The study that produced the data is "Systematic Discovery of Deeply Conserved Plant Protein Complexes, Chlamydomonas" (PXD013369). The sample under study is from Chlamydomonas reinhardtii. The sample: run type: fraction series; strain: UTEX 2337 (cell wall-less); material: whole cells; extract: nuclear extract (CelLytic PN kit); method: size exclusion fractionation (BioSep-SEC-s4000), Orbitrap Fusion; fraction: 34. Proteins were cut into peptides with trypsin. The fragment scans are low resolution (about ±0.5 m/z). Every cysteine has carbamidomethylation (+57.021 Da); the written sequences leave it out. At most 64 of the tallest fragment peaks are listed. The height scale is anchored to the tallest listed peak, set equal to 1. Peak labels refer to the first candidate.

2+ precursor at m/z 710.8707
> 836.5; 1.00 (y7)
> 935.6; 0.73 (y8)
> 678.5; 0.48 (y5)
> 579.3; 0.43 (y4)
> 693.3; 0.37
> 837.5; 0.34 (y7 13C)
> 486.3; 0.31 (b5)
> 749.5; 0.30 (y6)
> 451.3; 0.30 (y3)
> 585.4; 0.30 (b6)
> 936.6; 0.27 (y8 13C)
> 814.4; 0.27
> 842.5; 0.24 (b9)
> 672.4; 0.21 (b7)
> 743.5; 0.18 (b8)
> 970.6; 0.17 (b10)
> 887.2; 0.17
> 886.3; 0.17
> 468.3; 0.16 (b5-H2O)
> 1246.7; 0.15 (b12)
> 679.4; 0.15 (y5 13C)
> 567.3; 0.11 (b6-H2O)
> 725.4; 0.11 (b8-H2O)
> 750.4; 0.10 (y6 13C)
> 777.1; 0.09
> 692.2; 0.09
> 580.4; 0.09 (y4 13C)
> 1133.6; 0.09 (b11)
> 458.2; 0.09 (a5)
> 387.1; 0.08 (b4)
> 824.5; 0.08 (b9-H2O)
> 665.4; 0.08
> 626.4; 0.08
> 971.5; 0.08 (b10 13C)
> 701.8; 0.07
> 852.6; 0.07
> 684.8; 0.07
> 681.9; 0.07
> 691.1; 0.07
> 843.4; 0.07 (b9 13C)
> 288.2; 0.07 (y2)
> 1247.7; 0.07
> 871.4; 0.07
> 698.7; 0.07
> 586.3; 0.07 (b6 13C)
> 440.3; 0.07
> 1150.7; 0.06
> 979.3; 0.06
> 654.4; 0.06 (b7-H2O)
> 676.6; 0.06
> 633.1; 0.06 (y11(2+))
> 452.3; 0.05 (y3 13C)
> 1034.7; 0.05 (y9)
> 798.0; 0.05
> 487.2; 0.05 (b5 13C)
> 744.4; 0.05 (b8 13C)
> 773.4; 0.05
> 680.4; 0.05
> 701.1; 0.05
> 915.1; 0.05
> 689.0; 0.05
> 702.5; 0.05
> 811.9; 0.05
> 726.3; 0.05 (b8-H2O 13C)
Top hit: GVDDVVSAVQYLR
Confidence: almost certain
Mods: none | Chemical formula: C62H101N17O21 | Error: -6.3 ppm | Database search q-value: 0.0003 | Measured neutral mass: 1419.727 Da | Residues the ladder does not order: G1-V2